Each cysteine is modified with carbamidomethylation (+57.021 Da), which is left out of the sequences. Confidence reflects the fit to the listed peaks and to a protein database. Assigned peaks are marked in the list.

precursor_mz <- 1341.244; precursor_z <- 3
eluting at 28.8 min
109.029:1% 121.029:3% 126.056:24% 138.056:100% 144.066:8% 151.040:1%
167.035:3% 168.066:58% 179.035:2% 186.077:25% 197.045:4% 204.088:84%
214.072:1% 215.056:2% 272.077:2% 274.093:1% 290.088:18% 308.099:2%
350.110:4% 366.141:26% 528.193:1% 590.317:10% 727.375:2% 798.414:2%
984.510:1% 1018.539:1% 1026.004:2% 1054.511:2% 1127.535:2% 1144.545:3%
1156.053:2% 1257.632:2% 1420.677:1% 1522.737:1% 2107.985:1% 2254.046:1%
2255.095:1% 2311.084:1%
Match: none found
Precursor neutral mass: 4020.710 Da

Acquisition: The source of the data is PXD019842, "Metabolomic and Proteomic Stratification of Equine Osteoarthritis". Origin (species): Equus caballus. Conditions of this sample: material: synovial fluid; extract: native (no depletion). The peptides come from proteins digested with trypsin. These spectra were measured on Q Exactive.